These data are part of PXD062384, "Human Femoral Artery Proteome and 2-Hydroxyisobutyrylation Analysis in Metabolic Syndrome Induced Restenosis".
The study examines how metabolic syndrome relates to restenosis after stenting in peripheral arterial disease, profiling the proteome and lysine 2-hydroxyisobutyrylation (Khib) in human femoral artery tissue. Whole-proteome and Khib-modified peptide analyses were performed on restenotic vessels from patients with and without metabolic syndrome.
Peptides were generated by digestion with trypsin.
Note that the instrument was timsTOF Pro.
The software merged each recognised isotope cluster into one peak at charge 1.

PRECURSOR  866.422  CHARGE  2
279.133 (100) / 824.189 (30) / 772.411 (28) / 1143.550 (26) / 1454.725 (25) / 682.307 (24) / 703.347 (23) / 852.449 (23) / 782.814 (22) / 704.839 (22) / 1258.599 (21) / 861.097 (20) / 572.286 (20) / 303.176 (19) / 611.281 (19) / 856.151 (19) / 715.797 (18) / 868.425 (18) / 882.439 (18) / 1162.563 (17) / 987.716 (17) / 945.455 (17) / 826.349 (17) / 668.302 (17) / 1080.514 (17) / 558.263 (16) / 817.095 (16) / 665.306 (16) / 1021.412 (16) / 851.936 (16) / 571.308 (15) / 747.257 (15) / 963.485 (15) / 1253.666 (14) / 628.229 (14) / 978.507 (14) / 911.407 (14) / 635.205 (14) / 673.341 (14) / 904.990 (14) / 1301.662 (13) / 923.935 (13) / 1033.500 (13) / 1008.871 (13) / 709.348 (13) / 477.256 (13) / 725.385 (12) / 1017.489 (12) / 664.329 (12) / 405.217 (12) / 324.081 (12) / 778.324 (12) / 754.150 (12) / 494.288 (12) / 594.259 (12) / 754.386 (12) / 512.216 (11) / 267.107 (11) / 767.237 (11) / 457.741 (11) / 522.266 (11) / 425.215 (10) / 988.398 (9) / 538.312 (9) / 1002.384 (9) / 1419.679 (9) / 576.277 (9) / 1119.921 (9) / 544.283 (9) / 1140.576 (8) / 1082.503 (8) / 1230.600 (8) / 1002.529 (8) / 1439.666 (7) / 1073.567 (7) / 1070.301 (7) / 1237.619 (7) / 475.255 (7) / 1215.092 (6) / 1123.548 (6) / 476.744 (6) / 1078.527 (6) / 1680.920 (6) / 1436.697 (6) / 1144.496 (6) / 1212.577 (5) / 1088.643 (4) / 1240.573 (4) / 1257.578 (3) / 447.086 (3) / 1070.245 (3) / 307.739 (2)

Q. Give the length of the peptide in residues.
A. 15 residues long.

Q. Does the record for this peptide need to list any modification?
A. No.

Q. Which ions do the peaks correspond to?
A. 279.133 y2 +PY, 475.255 y4 +PV, 703.347 y6 +NN, 963.485 y8 +LF, 512.216 b4, 682.307 b6 +GI, 882.439 b8 +SL, 1143.550 b10 +FN, 1257.578 b11 +N, 1033.500 y9-17, 665.306 b6-17, 1240.573 b11-17, 1436.697 b13-17, 425.215 int(NNPV)

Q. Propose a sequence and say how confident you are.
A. AYYNGISLFNNPVPY 99%

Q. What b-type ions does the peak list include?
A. b4, b6, b8, b10 and b11.

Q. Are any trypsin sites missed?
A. There are none.